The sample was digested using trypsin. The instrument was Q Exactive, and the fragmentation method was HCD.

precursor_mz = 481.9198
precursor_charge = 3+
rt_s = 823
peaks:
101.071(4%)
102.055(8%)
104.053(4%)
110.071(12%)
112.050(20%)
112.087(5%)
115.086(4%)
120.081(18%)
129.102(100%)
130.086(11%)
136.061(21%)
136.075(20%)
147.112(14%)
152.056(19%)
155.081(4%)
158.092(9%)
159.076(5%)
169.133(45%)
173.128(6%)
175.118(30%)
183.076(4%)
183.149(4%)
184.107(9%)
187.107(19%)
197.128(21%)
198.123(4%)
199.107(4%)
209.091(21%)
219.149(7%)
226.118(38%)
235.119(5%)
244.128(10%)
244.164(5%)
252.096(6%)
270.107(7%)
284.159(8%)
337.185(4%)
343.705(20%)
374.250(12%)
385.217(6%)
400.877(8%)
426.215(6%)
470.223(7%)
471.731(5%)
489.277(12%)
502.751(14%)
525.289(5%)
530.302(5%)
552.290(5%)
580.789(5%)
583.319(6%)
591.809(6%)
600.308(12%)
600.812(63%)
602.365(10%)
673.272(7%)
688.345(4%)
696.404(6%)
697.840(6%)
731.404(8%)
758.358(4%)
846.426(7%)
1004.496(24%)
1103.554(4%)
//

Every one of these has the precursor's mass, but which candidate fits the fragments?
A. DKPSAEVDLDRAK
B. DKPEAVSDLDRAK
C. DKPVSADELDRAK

Select C (DKPVSADELDRAK). Matches (b and y ions) = 8 for A, 9 for B and 12 for C.

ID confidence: firm, 99%
Ions assigned:
- immonium E, 102.055
- immonium R-NH3, 112.087
- y(1)-H2O, 129.102
- y(1)-NH3, 130.086
- y(1), 147.112
- b(2)-H2O, 226.118
- b(2), 244.128
- int PVS, 284.159
- y(3), 374.250
- int LDR, 385.217
- y(11)+++, 400.877
- int PVSAD, 470.223
- y(4), 489.277
- y(9)++, 502.751
- y(10)++, 552.290
- y(11)-H2O++, 591.809
- y(11)++, 600.812
- y(5), 602.365
- y(6), 731.404
- y(7), 846.426
- y(9), 1004.496
- y(10), 1103.554